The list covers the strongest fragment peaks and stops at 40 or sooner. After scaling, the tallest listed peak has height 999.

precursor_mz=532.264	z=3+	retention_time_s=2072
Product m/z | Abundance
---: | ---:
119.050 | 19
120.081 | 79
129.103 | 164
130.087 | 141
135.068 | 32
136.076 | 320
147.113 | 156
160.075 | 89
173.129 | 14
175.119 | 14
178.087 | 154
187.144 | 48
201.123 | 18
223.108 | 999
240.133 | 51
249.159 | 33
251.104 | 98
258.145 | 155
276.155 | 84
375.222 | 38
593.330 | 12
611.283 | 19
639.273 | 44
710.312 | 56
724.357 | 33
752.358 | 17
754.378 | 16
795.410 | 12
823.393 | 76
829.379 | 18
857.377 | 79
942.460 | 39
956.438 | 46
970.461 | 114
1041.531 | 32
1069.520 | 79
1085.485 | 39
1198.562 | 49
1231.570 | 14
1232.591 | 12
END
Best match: SYLSDEH(+57.02)IAFVEK
Assignment confidence: possible, 60%
Alternatives: SYLSD(+57.02)EHIAFVEK (unlikely, 5%); SYLSDE(+57.02)HIAFVEK (unlikely, 5%); something unlisted (unlikely, 30%)
These differ only in where the modification sits.
Marked peaks, taking the likeliest candidate: 120.08 immonium F | 129.10 y1-H2O | 130.09 y1-NH3 | 136.08 immonium Y | 147.11 y1 | 173.13 int(LS-CO) | 201.12 int(LS) | 223.11 a2 | 251.10 b2 | 258.15 y2-H2O | 276.16 y2 | 375.22 y3 | 593.33 y5 | 754.38 y12++

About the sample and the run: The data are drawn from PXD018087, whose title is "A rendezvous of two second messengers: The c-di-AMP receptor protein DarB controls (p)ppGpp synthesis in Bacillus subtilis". This one is from Bacillus subtilis subsp. subtilis str. 168. Pull-down eluates separated by SDS-PAGE; gel bands in-gel trypsin digested, C18 StageTip cleanup; nano-RSLC on Acclaim PepMap C18 50 cm column; Q Exactive HF or LTQ Orbitrap Velos, data-dependent top10 HCD. Sample conditions: strain: 168; material: affinity pull-down eluate; extract: SDS-PAGE gel band, in-gel trypsin digest. Peptides were generated by digestion with trypsin. Tandem mass spectra were obtained by HCD.